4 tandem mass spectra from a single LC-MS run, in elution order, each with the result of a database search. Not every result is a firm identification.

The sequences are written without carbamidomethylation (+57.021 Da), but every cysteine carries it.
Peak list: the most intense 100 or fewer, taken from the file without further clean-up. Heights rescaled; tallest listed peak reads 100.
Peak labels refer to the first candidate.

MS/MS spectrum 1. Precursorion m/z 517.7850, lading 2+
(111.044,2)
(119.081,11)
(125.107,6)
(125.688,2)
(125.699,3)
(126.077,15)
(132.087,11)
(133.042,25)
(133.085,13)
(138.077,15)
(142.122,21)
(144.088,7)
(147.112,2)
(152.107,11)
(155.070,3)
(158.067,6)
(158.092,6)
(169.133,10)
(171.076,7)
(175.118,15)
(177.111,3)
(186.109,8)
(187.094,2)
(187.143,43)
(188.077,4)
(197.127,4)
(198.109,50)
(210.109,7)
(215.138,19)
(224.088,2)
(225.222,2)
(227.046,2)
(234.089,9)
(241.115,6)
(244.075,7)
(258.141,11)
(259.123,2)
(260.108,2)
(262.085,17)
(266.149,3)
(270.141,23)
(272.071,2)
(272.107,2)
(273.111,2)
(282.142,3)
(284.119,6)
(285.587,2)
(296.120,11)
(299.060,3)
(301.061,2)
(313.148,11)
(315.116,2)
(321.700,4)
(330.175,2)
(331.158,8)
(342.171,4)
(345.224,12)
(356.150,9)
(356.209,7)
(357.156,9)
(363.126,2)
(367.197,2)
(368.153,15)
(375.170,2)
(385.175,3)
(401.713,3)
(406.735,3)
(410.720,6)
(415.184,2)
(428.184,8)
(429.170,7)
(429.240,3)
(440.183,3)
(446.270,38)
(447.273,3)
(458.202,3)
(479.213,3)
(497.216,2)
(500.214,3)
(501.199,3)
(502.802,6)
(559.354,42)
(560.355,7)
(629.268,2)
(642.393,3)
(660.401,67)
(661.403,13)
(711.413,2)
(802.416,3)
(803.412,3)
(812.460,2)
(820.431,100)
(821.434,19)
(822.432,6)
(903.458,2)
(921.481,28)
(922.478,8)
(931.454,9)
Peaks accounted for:
imm(C(cam)): 133.04
y1-NH3: 158.09
y1: 175.12
a2: 187.14
b2-H2O: 197.13
b2: 215.14
int. TC-CO: 234.09
int. TC-H2O: 244.08
int. TC: 262.09
y6-H2O++: 321.70
y3: 345.22
b3: 375.17
y7-H2O++: 401.71
y7++: 410.72
y4-NH3: 429.24
y4: 446.27
y4 isotope: 447.27
b4-H2O: 458.20
y5: 559.35
y5 isotope: 560.36
y6-H2O: 642.39
y6: 660.40
y6 isotope: 661.40
y7-H2O: 802.42
y7-NH3: 803.41
y7: 820.43
y7 isotope: 821.43
y7 2nd isotope: 822.43
y8: 921.48
y8 isotope: 922.48
Top candidate: LTCTLTGLR
ID confidence: almost certain, 99%
Monoisotopic mass: 1033.5590 Da
Matched intensity: 54%
Measured neutral mass: 1033.555 Da

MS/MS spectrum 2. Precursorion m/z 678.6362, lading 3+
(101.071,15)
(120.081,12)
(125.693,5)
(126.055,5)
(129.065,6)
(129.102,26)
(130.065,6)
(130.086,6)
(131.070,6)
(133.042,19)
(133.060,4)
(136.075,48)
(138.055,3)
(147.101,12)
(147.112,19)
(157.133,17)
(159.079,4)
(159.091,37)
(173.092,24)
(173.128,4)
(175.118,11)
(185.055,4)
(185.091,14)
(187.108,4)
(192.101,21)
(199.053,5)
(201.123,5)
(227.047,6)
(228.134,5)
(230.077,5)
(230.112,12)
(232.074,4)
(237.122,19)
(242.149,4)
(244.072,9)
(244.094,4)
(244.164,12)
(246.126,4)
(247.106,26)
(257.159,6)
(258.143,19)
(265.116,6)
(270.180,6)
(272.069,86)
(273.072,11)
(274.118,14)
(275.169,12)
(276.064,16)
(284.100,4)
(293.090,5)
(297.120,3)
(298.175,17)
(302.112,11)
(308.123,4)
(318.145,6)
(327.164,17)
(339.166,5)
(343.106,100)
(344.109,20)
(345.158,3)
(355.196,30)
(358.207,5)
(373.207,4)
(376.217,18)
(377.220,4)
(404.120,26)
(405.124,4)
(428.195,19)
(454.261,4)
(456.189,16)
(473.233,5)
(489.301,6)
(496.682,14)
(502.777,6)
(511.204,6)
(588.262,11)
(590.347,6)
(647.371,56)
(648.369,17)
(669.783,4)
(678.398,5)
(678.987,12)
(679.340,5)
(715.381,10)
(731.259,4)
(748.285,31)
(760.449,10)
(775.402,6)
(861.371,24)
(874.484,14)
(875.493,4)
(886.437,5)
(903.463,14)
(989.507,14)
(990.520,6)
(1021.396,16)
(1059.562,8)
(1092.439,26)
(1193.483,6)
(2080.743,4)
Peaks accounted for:
imm(Q): 101.07
y1-H2O: 129.10
y1-NH3: 130.09
a1: 133.04
y1: 147.11
imm(W): 159.09
a2: 244.07
y2-H2O: 257.16
y2-NH3: 258.14
b2: 272.07
b2 isotope: 273.07
y2: 275.17
b3: 343.11
b3 isotope: 344.11
int. AIC: 345.16
y3-H2O: 358.21
int. GTLT: 373.21
y3: 376.22
y3 isotope: 377.22
int. CDQ: 404.12
int. CDQ isotope: 405.12
a4: 428.20
b4: 456.19
y4: 489.30
y5: 590.35
y6: 647.37
y6 isotope: 648.37
y7: 760.45
Top candidate: CQ[Ammonia-loss]AICDQWDNLGTLTQK
ID confidence: more likely than not, 75%
Measured neutral mass: 2032.887 Da

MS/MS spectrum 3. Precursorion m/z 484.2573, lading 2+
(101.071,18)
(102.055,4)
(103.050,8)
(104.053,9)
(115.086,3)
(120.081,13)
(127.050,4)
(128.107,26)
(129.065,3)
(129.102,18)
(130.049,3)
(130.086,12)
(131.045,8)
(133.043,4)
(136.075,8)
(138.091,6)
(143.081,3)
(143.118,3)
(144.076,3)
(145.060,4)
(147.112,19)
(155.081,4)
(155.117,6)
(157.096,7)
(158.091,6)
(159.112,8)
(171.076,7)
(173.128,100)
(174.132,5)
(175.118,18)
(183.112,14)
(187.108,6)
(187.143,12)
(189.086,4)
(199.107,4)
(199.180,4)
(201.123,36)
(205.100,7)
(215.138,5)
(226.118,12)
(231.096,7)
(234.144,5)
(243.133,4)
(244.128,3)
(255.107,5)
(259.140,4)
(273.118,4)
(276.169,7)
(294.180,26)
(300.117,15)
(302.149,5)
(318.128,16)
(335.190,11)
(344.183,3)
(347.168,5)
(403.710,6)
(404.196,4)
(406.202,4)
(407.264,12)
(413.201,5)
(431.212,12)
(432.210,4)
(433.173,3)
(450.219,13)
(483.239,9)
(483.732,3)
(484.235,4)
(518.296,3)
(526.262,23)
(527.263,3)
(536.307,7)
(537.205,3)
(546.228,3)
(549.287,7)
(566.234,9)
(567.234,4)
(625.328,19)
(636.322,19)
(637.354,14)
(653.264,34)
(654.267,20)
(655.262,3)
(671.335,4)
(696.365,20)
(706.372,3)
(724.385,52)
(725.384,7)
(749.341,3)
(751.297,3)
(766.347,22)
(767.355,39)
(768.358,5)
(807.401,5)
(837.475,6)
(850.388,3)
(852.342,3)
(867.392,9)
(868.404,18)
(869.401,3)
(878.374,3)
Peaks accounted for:
imm(E): 102.06
a1: 103.05
imm(F): 120.08
y1-H2O: 129.10
y1-NH3: 130.09
b1: 131.05
y1: 147.11
b2-H2O: 226.12
b2: 244.13
y2-H2O: 276.17
y2: 294.18
int. STE-H2O: 300.12
int. STE: 318.13
int. TEL: 344.18
y3: 407.26
int. LSTE: 431.21
b4: 432.21
y4-H2O: 518.30
y4: 536.31
y5: 637.35
y6-H2O: 706.37
y6: 724.39
y6 isotope: 725.38
y7: 837.48
Top candidate: [Carbamyl]-SLSTELFK
ID confidence: highly likely, 90%
Monoisotopic mass: 966.5022 Da
Matched intensity: 28%
Measured neutral mass: 966.500 Da

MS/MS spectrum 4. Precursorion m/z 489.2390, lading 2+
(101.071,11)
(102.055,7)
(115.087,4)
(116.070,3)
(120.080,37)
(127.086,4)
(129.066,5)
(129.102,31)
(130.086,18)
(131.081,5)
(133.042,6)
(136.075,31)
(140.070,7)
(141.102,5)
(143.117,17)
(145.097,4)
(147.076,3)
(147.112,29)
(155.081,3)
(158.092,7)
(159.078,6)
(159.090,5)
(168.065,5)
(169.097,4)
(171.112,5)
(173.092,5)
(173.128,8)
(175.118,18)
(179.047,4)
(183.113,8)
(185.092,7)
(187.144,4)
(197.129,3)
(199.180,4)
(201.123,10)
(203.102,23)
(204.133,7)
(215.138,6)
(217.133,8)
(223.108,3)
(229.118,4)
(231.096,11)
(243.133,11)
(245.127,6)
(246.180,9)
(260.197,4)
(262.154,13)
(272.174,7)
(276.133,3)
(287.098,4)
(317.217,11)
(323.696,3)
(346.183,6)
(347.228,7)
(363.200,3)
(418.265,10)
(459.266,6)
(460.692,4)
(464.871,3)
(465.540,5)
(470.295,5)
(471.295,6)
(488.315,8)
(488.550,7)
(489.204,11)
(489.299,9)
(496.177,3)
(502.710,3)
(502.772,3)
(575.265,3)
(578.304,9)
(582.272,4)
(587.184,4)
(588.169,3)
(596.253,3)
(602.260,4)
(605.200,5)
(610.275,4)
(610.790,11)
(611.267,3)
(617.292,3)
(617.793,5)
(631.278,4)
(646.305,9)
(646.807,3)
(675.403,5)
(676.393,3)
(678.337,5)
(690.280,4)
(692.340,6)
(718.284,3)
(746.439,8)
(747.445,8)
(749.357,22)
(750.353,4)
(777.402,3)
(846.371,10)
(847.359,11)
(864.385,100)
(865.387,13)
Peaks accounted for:
y1-H2O: 129.10
y1-NH3: 130.09
imm(C(cam)): 133.04
y1: 147.11
a2: 201.12
b2: 229.12
y2: 260.20
int. N[Deamidated]GN: 287.10
y3: 317.22
y4: 418.27
y5: 578.30
y6: 692.34
b7: 718.28
y7: 749.36
y8-H2O: 846.37
y8-NH3: 847.36
y8: 864.39
y8 isotope: 865.39
Top candidate: IN[Deamidated]GNCTGIK
ID confidence: almost certain, 99%
Monoisotopic mass: 976.4648 Da
Matched intensity: 36%
Measured neutral mass: 976.463 Da

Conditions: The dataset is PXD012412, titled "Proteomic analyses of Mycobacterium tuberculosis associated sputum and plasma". The study's record names Mycobacterium tuberculosis and Homo sapiens. Enzyme used for proteolysis: trypsin. For these measurements the instrument was Q Exactive and fragmentation was done by HCD.